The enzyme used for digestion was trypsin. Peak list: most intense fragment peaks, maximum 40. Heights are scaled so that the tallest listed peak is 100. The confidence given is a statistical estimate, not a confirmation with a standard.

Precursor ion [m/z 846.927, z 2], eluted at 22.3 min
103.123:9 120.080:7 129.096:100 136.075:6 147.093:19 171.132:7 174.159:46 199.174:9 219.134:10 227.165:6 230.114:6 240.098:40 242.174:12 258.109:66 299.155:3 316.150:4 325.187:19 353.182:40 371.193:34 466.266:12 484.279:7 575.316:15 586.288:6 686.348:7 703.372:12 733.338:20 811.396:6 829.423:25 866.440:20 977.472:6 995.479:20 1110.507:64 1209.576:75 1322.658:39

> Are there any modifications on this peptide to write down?
None.

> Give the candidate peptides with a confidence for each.
EQIIVDEYQNTNVK
Est. probability: 99%

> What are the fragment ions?
575.316 [y5+]; 703.372 [y6+]; 866.440 [y7+]; 995.479 [y8+]; 1110.507 [y9+]; 1209.576 [y10+]; 1322.658 [y11+]; 258.109 [b2+]; 371.193 [b3+]; 484.279 [b4+]; 686.348 [y6-NH3+]; 977.472 [y8-H2O+]; 240.098 [b2-H2O+]; 353.182 [b3-H2O+]; 466.266 [b4-H2O+]; 230.114 [a2+]; 136.075 [immonium Y]

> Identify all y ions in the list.
y5, y6, y7, y8, y9, y10 and y11.

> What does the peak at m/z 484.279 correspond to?
The m/z 484.279 peak is b4+, meaning the first 4 residues (EQII), charge 1+.

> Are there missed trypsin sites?
Missed cleavages: none.

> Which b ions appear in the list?
b2, b3 and b4.